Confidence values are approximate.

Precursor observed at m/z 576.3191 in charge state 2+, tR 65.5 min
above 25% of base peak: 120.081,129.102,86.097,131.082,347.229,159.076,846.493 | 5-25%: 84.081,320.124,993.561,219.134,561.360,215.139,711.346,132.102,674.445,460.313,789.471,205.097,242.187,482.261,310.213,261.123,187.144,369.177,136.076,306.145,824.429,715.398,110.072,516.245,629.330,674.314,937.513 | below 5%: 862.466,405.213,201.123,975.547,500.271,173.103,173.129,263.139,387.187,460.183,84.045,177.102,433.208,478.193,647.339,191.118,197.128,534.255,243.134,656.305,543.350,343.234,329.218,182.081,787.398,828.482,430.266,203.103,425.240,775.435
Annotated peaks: y1 +L (132.102), y2 +S (219.134), y3 +K (347.229), y4 +I (460.313), y5 +T (561.360), y6 +L (674.445), y7 +D (789.471), y8 +G (846.493), y9 +F (993.561), b2 +SA (159.076), b3 +F (306.145), b5 +GD (478.193), y2-H2O (201.123), y3-H2O (329.218), y5-H2O (543.350), y8-H2O (828.482), y9-H2O (975.547), b5-H2O (460.183), b7-H2O (674.314), b8-H2O (787.398), a2 (131.082), int. FG-CO (177.102), int. LT-CO (187.144), int. LT-H2O (197.128), int. FG (205.097), int. LT (215.139), int. IK (242.187), int. FGD (320.124), int. TIK (343.234), int. GDLT (387.187), int. TIKS (430.266), int. FGDL (433.208), Imm-K-NH3 (84.081), Imm-L/I (86.097), Imm-F (120.081)
Best hit: SAFGDLTIKSL
Probability: 99%
PTMs: none
Formula: C52H86N12O17
Theoretical neutral mass: 1150.6234 Da
Bond coverage: 9 of 10
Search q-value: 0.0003
Protein's organism: Homo sapiens
Order not fixed by the main ion series: S1-A2

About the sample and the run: Organisms in this study: Homo sapiens and Human immunodeficiency virus 1. The sample: strain: CD4.221-C*12:02; material: B lymphoblastoid cells; treatment: HIV-1 NL4-3 PolV472A infection; genotype: virus Pol V472A mutant; time: 3 days post infection; extract: HLA class I peptides (W6/32 immunoprecipitation); fraction: even fraction pool. Prep note: protease digestion skipped. Source instrument: Q Exactive HF.